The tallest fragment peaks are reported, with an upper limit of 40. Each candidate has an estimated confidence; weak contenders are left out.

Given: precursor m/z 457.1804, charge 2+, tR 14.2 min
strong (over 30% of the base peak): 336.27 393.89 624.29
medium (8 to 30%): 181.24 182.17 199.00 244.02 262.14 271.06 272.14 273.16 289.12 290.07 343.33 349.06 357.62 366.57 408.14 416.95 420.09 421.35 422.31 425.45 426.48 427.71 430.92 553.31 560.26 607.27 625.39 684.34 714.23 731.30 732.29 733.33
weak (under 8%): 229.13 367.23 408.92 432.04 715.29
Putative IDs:
  C[Carbamidomethyl]EC[Carbamidomethyl]KPGY: 0.90
Mods: carbamidomethylation on C1 and carbamidomethylation on C3 | Molecular formula: C37H56N10O13S2 | Calculated mass: 912.3470 Da | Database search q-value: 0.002 | From protein: Thrombospondin-1 (THBS1, P07996) | Species: Homo sapiens | Measured neutral mass: 912.346 Da | Peptide ends: one end was not made by the enzyme | Order taken from the database: C1-E2, C3-K4, P5-G6
Peak annotations:
y1: 182.17
a2: 262.14
b2-H2O: 272.14
b2: 290.07
y3: 336.27
b4-H2O: 560.26
y5-NH3: 607.27
y5: 624.29
y5 isotope: 625.39
b6-H2O: 714.23

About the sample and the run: Species sampled: Homo sapiens. Sample details: material: plasma; extract: pull-down eluate, SDS-PAGE gel band, trypsin and chymotrypsin in-gel digest; fraction: gel spot 35. The enzyme used for digestion was chymotrypsin. Tandem mass spectra were obtained on LTQ Orbitrap by means of CID fragmentation. Fragment tolerance: 0.5 m/z.